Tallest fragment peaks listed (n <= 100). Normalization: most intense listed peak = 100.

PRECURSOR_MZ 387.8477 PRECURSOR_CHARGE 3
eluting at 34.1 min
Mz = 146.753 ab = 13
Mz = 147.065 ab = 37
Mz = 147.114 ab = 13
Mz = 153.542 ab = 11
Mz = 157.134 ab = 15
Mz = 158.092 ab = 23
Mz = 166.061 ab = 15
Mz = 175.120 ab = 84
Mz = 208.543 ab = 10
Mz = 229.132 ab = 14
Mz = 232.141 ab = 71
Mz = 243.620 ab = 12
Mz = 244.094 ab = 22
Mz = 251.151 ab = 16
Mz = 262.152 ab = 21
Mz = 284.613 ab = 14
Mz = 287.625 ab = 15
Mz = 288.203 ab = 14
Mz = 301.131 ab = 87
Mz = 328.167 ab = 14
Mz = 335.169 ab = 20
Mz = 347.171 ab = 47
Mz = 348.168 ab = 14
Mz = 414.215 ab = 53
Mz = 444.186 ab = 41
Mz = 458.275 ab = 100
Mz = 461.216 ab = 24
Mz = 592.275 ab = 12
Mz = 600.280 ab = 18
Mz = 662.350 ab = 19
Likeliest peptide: YHLADTNDGR
Probability correct: 99%
Also possible: nothing close
PTMs: none
Monoisotopic mass: 1160.5210 Da
Intensity explained: 53%
Observed mass: 1160.521 Da
Residues the ladder does not order: Y1-H2, A4-D5
Fragment matches:
y1-NH3	158.092
y1	175.120
y2	232.141
internal HL	251.151
b2	301.131
y3	347.171
b3	414.215
y4-NH3	444.186
y4	461.216
b5	600.280

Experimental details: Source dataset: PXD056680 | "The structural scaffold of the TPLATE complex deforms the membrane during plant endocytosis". The material is from Arabidopsis thaliana. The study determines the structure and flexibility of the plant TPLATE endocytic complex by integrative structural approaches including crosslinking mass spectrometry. Digestion protease: trypsin.